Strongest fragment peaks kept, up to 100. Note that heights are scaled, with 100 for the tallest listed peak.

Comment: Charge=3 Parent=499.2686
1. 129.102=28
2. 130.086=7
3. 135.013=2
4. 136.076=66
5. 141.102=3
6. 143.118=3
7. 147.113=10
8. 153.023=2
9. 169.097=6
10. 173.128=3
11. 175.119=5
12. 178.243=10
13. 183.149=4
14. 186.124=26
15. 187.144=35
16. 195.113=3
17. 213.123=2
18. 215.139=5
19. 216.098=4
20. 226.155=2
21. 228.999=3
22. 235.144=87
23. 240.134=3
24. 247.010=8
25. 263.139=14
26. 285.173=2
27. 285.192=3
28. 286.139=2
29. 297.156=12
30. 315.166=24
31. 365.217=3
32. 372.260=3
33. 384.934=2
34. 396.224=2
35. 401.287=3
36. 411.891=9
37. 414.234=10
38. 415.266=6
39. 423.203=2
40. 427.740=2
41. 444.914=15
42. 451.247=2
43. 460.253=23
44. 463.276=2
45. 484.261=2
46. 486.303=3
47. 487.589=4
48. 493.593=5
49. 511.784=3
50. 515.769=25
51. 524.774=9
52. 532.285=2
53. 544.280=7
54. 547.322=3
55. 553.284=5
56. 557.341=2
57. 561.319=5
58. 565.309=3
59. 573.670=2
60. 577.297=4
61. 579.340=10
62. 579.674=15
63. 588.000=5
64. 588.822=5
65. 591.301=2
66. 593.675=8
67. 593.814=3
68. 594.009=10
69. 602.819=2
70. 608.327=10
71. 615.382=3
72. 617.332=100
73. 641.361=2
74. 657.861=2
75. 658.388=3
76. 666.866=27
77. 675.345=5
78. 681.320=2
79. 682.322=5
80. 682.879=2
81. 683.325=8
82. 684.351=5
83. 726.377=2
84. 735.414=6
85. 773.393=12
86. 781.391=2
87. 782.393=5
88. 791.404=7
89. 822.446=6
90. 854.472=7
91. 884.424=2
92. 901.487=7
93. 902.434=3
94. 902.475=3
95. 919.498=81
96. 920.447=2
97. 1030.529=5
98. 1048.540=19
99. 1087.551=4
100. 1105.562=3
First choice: YVGKEPSGLRFN[Deamidated]K, 0.95
Modified residues: deamidation on N12 | Monoisotopic mass: 1494.7831 Da | Explained intensity: 68% | Bonds covered: 9 of 12 | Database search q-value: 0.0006 | Taxon: Homo sapiens | Observed mass: 1494.784 Da
Explained peaks: {"129.102": "y1-H2O", "130.086": "y1-NH3", "136.076": "immonium Y", "147.113": "y1", "186.124": "GK internal", "235.144": "a2", "263.139": "b2", "285.192": "VGK internal", "297.156": "GKE-H2O internal", "315.166": "GKE internal", "411.891": "y11+++", "414.234": "VGKE internal", "444.914": "y12+++", "451.247": "y8-H2O++", "460.253": "y8++", "493.593": "prec-NH3+++", "515.769": "y9-H2O++", "524.774": "y9++", "532.285": "LRFN[Deamidated] internal", "565.309": "y4", "577.297": "b5", "588.822": "y10++", "608.327": "y11-H2O++", "617.332": "y11++", "657.861": "y12-H2O++", "666.866": "y12++", "675.345": "b12++", "735.414": "y6", "822.446": "y7", "901.487": "y8-H2O", "902.475": "y8-NH3", "919.498": "y8", "1030.529": "y9-H2O", "1048.540": "y9"}

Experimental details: Taxonomy: Homo sapiens. Conditions of this sample: material: post mortem brain cortex. Enzymatic digestion was performed using trypsin. Acquisition: HCD on Orbitrap Fusion Lumos.